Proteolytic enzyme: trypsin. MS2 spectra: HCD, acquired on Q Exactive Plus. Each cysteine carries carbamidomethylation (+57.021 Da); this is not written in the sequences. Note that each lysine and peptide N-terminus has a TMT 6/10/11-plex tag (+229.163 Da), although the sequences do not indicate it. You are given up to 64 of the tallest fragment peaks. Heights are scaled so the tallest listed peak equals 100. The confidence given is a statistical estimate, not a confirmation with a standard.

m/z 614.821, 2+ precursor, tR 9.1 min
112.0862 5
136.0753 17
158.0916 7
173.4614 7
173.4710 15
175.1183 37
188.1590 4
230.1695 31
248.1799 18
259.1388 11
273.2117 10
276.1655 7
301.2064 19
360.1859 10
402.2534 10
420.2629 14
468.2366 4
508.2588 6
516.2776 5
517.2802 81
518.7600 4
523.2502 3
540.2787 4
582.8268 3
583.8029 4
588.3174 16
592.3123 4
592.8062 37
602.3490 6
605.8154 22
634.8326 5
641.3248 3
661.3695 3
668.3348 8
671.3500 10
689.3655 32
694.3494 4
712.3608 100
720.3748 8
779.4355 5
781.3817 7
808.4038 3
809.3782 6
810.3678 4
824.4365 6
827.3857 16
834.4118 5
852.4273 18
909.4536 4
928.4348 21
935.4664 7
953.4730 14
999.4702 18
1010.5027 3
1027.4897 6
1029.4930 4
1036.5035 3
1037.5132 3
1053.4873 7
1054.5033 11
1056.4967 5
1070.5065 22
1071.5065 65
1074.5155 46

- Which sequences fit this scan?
  ATN[Deamidated]ATYTTR, probability 99%

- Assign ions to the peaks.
  175.1183 y1
276.1655 y2
540.2787 y4
641.3248 y5
712.3608 y6
827.3857 y7
928.4348 y8
301.2064 b1
402.2534 b2
517.2802 b3
588.3174 b4
689.3655 b5
852.4273 b6
953.4730 b7
158.0916 y1-17
259.1388 y2-17
360.1859 y3-17
523.2502 y4-17
694.3494 y6-18
809.3782 y7-18
810.3678 y7-17
671.3500 b5-18
834.4118 b6-18
935.4664 b7-18
1036.5035 b8-18
273.2117 a1
661.3695 a5
824.4365 a6
605.8154 precursor-18^2+
112.0862 immonium R-17
136.0753 immonium Y
230.1695 tag ion
1037.5132 b8-18 isotope